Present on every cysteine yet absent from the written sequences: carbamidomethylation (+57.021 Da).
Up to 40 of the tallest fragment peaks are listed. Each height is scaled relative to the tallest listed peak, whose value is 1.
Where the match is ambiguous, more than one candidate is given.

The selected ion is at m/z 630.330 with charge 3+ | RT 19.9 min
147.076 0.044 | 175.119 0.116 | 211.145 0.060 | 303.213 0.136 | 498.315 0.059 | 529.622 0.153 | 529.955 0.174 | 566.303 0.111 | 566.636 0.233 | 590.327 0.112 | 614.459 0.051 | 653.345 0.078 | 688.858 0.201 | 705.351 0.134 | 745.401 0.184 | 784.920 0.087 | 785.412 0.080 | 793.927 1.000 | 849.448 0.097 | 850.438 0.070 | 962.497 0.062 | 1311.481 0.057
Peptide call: SSQPLASKQEKDGTEKR
Confidence: 99%
Not ruled out: n/a
Modified residues: none | Formula: C77H133N25O30 | Theoretical neutral mass: 1887.9650 Da | Intensity explained: 82% | Residues whose order the peaks leave open: S1-Q3, S7-Q9, E10-K11, G13-E15
Peak annotations: 175.119 is y1 | 303.213 is y2 | 590.327 is y5 | 705.351 is y6 | 962.497 is y8 | 653.345 is y11++ | 688.858 is y12++ | 745.401 is y13++ | 793.927 is y14++ | 529.622 is y14+++ | 784.920 is y14-H2O++ | 785.412 is y14-NH3++ | 849.448 is y15-NH3++ | 147.076 is a2 | 211.145 is int. PL | 529.955 is y14+++ M+1

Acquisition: Organisms in this study: Homo sapiens and Mus musculus. Proteins were cut into peptides with trypsin. Recorded on Q Exactive.